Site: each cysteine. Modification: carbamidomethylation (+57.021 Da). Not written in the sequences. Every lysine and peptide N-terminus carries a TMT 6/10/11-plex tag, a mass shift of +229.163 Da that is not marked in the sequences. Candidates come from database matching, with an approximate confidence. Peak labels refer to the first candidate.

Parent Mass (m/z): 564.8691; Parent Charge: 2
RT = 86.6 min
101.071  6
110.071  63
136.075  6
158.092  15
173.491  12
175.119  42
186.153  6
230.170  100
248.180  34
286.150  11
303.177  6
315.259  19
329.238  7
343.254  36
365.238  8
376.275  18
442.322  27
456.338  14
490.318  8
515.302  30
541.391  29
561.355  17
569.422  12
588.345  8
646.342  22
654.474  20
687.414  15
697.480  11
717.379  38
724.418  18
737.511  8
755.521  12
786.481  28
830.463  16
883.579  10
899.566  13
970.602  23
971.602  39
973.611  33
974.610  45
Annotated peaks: y1+ (175.119); y3+ (303.177); y6+ (588.345); y7+ (687.414); y8+ (786.481); b1+ (343.254); b2+ (442.322); b3+ (541.391); b4+ (654.474); b5+ (755.521); b7+ (883.579); y1-NH3+ (158.092); y3-NH3+ (286.150); b5-H2O+ (737.511); a1+ (315.259); cleaved tag (230.170)
Possible peptides: {"LVVITAGAR": 0.99}
Formula: C48[13C]4H94N13[15N]O13
Calculated monoisotopic mass: 1127.7229 Da
Bond coverage: 8 of 8
Order not fixed by the main ion series: none

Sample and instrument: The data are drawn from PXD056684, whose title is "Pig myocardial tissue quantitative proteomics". The sample is from Sus scrofa domesticus. Recorded for this sample: strain: Large White; material: myocardial tissue. Enzyme: trypsin. Acquired on Orbitrap Fusion with HCD.